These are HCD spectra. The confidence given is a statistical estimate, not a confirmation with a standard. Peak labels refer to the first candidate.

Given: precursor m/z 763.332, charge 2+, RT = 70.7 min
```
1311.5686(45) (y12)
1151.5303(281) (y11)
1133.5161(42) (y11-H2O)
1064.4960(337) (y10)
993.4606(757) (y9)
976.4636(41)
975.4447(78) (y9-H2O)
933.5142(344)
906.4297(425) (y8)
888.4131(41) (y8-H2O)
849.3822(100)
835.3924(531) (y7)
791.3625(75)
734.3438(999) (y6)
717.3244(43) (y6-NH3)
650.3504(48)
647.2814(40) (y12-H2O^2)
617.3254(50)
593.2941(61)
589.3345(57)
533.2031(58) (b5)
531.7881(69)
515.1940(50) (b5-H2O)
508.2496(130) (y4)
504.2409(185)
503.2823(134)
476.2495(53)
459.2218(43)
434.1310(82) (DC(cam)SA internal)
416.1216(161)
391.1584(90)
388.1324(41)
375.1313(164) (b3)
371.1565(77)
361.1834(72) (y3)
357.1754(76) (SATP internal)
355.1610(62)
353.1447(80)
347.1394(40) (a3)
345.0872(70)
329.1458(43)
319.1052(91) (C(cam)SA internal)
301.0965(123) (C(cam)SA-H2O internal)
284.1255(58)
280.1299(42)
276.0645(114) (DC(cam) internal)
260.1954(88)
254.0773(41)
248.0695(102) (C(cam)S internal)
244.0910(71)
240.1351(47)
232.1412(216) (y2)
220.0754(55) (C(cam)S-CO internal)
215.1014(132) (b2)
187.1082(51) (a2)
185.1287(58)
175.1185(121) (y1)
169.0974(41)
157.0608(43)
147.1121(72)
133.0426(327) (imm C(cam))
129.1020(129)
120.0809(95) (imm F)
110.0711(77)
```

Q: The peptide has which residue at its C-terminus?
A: The residue is arginine (R).

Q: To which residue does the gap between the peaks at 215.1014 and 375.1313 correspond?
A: The peaks are 160.0299 apart, matching cysteine (C) with carbamidomethylation with residue mass 160.0306.

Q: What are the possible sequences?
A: VDC(cam)SASATPEFEGR
Match confidence: confident
Also possible: none found

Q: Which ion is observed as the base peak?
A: m/z 734.3438 corresponds to y6, i.e. the last 6 residues (PEFEGR), charge 1+.

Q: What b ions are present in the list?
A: b2, b3 and b5.

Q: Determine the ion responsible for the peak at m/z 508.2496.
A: The signal at m/z 508.2496 corresponds to y4, namely the last 4 residues (FEGR), charge 1+.